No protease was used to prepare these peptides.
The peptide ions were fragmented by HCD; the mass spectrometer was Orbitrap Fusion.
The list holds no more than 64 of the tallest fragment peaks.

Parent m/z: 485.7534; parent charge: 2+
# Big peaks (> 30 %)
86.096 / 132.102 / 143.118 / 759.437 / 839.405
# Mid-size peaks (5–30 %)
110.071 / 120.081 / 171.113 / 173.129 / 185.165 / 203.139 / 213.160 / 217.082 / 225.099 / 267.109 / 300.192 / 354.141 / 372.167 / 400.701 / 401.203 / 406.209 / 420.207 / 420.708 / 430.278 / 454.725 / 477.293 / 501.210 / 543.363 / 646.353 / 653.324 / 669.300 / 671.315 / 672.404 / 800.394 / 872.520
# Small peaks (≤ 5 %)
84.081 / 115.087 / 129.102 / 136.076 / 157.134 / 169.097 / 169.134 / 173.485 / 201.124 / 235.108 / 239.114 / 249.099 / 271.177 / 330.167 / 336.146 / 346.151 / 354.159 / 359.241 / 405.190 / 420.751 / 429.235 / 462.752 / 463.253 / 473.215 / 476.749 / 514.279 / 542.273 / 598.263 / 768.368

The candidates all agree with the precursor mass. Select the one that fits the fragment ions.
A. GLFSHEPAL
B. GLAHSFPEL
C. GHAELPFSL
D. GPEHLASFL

GLFSHEPAL, choice A.

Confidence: secure, 99%
Annotation: 86.096 = L/I immonium, 110.071 = H immonium, 120.081 = F immonium, 132.102 = y1, 143.118 = a2, 169.097 = PA internal, 171.113 = b2, 203.139 = y2, 225.099 = SH internal, 235.108 = FS internal, 239.114 = HE-28 internal, 249.099 = HE-18 internal, 267.109 = HE internal, 300.192 = y3, 354.141 = SHE internal, 354.159 = FSH-18 internal, 372.167 = FSH internal, 400.701 = y7(2+), 420.207 = b8(2+), 420.708 = b8(2+) 13C, 429.235 = y4, 476.749 = prec-18(2+), 501.210 = FSHE internal, 514.279 = a5, 542.273 = b5, 653.324 = y6, 671.315 = b6, 768.368 = b7, 800.394 = y7, 839.405 = b8
Apparently also in the isolation window: VLSELAARL, 2+, precursor 486.30. Ions: 213.160 = b2, 359.241 = y3, 430.278 = y4, 543.363 = y5, 672.404 = y6, 759.437 = y7, 872.520 = y8